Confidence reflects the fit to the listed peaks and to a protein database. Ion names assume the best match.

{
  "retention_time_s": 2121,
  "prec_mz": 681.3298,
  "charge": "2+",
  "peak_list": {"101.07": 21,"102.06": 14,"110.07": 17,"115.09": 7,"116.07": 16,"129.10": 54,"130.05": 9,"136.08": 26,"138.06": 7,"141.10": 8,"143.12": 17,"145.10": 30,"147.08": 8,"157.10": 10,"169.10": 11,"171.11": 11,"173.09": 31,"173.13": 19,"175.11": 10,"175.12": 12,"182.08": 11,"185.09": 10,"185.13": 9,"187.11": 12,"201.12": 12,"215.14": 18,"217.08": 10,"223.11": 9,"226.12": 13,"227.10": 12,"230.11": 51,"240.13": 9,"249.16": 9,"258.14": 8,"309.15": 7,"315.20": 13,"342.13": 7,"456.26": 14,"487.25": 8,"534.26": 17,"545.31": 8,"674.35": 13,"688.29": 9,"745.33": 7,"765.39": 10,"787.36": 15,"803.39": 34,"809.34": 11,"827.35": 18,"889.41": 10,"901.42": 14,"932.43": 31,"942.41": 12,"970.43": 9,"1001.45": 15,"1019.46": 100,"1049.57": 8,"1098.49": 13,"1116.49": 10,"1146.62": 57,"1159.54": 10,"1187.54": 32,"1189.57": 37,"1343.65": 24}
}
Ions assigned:
175.12 → y1
545.31 → y4
674.35 → y5
803.39 → y6
932.43 → y7
1019.46 → y8
1189.57 → y10
173.09 → b2
230.11 → b3
1187.54 → b11
1001.45 → y8-H2O
145.10 → a2
1159.54 → a11
240.13 → int(GLS-H2O)
258.14 → int(GLS)
102.06 → imm(E)
Best candidate: TAGLSEEEQLER (prob. 99%)
Monoisotopic mass: 1360.6470 Da
Precursor error: -1.5 ppm
Intensity explained: 39%
Backbone bonds with an ion: 8 of 11
Protein match: Rhomboid-related protein 4 (Rhbdd1, Q8BHC7)
Location: 265-276
Protein's organism: Mus musculus
Measured neutral mass: 1360.645 Da
Order not shown by the fragments: T1-A2, Q9-E11

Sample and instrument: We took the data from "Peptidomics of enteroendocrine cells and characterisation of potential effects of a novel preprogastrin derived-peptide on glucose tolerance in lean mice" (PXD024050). Taxon: Mus musculus. The peptides were analyzed without enzymatic digestion. The measurements were made on Q Exactive.